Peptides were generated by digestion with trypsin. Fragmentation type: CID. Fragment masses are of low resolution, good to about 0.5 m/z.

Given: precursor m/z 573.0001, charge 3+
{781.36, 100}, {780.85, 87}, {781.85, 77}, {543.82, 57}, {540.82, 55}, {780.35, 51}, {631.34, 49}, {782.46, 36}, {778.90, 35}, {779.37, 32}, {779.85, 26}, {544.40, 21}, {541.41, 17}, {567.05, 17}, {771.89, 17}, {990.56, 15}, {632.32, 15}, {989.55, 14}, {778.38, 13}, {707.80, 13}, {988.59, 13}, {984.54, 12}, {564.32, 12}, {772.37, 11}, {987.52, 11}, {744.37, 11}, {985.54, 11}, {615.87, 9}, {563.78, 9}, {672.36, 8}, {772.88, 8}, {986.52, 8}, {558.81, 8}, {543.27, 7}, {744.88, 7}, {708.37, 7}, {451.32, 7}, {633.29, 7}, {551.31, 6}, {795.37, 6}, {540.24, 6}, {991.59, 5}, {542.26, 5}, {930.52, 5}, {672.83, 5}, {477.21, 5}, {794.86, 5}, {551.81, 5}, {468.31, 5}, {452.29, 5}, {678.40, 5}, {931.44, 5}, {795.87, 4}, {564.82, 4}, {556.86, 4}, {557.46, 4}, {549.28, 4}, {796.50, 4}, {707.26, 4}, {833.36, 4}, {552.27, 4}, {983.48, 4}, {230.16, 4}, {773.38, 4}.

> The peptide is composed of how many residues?
The peptide has 10 residues.

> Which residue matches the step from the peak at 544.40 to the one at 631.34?
The gap comes to 86.94. The residue that fits is serine (S), residue mass 87.03.

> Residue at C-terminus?
Arginine (R).

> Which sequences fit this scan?
1. (tmtpro)-FK(tmtpro)SDSGLAQR	0.99

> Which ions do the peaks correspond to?
b4++ 543.82 | y5 544.40 | precursor-H2O+++ 567.05 | b6++ 615.87 | y6 631.34 | y6 isotope 632.32 | b7++ 672.36 | b8++ 707.80 | b9++ 771.89 | y8 833.36